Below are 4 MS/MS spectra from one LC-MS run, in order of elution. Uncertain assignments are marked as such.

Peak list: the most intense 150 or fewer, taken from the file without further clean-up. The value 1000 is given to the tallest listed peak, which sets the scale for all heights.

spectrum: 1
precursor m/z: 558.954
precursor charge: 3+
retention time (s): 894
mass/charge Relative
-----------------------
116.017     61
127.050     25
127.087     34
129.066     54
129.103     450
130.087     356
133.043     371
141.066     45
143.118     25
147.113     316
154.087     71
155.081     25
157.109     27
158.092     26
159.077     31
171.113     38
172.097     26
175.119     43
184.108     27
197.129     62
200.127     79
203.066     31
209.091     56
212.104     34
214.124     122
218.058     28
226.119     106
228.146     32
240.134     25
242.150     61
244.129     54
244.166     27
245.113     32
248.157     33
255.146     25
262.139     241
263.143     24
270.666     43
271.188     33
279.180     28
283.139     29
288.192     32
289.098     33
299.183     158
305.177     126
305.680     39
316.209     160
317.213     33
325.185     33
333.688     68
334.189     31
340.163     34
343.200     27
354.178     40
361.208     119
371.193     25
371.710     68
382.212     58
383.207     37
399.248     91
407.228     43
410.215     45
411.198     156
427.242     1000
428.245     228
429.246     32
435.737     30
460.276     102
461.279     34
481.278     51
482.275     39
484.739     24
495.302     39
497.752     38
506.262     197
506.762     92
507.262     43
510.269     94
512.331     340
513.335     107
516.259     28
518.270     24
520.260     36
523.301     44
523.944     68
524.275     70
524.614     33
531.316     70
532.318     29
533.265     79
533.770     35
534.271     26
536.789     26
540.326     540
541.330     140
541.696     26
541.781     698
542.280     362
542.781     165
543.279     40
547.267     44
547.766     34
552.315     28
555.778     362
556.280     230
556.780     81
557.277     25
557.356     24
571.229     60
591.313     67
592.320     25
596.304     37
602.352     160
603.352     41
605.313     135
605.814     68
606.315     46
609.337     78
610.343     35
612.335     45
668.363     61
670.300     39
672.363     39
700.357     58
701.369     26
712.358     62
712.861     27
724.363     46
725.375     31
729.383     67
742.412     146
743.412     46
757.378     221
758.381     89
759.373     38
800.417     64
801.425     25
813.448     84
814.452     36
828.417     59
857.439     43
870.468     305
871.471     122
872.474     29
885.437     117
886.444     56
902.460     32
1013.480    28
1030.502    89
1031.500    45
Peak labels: no ion series assigned
Call: not identified

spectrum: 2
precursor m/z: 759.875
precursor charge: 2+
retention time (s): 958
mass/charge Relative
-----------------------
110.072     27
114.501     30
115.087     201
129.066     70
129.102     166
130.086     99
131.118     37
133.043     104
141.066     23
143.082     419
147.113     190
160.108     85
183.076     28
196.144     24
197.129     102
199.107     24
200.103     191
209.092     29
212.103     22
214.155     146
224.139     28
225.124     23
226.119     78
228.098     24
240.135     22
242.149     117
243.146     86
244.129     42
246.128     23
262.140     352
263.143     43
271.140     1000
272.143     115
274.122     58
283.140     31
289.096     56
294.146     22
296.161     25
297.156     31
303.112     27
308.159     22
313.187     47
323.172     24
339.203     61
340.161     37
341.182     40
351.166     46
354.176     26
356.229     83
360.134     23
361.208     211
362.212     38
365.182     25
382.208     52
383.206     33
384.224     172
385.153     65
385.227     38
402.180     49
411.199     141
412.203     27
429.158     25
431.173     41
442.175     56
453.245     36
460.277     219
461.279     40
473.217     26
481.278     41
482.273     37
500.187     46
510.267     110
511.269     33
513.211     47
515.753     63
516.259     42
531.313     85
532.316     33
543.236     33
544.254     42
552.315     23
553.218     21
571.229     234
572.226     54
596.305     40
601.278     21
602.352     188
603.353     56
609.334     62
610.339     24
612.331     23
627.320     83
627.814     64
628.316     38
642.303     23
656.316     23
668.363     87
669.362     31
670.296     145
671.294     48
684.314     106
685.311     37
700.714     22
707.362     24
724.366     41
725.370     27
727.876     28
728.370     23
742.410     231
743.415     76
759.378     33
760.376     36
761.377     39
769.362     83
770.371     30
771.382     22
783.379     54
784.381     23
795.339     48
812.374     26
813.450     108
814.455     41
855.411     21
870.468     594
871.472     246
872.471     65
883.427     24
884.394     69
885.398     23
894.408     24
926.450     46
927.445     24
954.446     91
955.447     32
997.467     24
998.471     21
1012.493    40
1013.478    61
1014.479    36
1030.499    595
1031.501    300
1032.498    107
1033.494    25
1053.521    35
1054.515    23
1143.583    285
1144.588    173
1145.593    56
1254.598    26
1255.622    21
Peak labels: no ion series assigned
Call: unassigned

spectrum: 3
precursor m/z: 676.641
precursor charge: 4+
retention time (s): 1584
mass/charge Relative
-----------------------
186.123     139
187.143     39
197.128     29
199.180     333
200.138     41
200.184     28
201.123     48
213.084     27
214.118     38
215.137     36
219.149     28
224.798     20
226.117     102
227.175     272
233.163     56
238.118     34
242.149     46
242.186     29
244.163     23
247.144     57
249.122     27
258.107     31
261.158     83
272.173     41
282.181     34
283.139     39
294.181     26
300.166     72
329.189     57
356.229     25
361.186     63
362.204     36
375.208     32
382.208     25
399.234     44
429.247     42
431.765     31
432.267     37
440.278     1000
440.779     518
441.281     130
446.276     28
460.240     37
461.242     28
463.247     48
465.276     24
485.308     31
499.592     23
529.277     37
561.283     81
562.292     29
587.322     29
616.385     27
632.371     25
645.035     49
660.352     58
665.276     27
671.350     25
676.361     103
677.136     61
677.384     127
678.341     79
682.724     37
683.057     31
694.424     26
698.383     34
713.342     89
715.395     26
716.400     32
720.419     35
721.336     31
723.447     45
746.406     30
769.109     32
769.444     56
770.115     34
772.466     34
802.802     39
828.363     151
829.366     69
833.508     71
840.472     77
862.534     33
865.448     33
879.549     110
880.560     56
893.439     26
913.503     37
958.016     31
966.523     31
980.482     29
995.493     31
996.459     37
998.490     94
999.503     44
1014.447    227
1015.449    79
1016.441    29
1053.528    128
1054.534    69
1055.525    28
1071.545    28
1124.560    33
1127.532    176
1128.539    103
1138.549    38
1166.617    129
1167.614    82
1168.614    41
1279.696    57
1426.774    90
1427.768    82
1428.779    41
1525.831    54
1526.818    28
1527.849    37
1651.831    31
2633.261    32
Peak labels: y3 (329.189), y6++ (356.229), y8 (879.549), y8++ (440.278), y18++ (966.523), y21+++ (769.109), b2 (300.166), b3 (399.234), b6 (772.466), y6-NH3 (694.424), y8-NH3 (862.534), y8-NH3++ (431.765), y18-NH3++ (958.016), b2-NH3 (283.139), b3-NH3 (382.208), b4-NH3 (529.277), a2 (272.173), int(IGA) (242.149), int(PAI) (282.181), int(NVF) (361.186), y8++ isotope (440.779), y8++ 2nd isotope (441.281), y21+++ isotope (769.444), y8 isotope (880.560)
Call: K(+57.02)NVFIIGATNRPDIIDPAILRPGR
Estimated confidence: 30%
Alternative assignments: (+57.02)-KNVFIIGATNRPDIIDPAILRPGR, probability 10%; none of these, probability 60%

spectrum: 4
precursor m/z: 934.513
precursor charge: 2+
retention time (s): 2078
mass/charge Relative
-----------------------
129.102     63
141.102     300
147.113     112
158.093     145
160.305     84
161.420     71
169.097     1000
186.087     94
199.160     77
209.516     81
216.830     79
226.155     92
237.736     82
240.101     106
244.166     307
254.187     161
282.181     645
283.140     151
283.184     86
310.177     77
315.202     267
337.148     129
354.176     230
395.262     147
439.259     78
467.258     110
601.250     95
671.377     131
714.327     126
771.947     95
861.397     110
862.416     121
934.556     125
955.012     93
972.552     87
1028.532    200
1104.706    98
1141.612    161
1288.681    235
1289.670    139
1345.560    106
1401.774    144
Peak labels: y1 (147.113), y2 (244.166), y3 (315.202), y6 (671.377), y9 (1028.532), y10 (1141.612), y11 (1288.681), y12 (1401.774), b2 (186.087), b3 (283.140), b4 (354.176), b5 (467.258), y1-H2O (129.102), y2-H2O (226.155), b4-NH3 (337.148), a2 (158.093), int(PAI) (282.181), int(PAII) (395.262), int(PAI) isotope (283.184)
Call: NAPAIIFIDELD(+57.02)AIAPK
Estimated confidence: 65%
Alternative assignments: none of these, probability 35%

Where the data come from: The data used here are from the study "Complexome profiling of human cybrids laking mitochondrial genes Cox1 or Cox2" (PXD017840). The sample is from Homo sapiens. The sample: run type: fraction series; strain: 143B osteosarcoma-derived cybrid; genotype: lacking mitochondrial MT-CO2 (Cox2); extract: blue-native gel slice, in-gel tryptic digest; fraction: 31. Proteolysis: trypsin. Note that the data were acquired on Q Exactive with HCD fragmentation.